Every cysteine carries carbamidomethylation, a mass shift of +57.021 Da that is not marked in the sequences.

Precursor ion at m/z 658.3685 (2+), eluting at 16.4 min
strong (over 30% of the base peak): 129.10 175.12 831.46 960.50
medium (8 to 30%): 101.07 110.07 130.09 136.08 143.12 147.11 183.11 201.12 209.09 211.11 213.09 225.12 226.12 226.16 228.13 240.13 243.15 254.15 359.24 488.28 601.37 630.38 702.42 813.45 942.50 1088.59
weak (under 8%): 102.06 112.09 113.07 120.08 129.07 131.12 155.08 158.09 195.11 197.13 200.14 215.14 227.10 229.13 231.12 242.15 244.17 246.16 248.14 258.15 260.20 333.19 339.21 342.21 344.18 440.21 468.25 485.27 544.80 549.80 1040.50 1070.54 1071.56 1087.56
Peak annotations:
| m/z | ion |
|---|---|
| 175.12 | y1 |
| 246.16 | y2 |
| 359.24 | y3 |
| 488.28 | y4 |
| 601.37 | y5 |
| 702.42 | y6 |
| 831.46 | y7 |
| 960.50 | y8 |
| 1088.59 | y9 |
| 544.80 | y9^2 |
| 228.13 | b2 |
| 485.27 | b4 |
| 158.09 | y1-NH3 |
| 229.13 | y2-NH3 |
| 342.21 | y3-NH3 |
| 813.45 | y7-H2O |
| 942.50 | y8-H2O |
| 211.11 | b2-NH3 |
| 339.21 | b3-NH3 |
| 468.25 | b4-NH3 |
| 200.14 | a2 |
| 197.13 | TI-H2O internal |
| 215.14 | TI internal |
| 240.13 | KE-H2O internal |
| 243.15 | NK internal |
| 258.15 | KE internal |
| 344.18 | ETI internal |
| 102.06 | imm(E) |
| 112.09 | imm(R-NH3) |
Proposed peptides:
1. LNKEETIELAR | secure
PTMs: none; Formula: C56H98N16O20; Explained intensity: 50%; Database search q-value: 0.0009; Precursor neutral mass: 1314.722 Da

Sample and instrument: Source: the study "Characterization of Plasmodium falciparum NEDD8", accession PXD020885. Derived from Saccharomyces cerevisiae. The proteins underwent trypsin digestion. The spectra come from Q Exactive HF, and fragmentation was by HCD.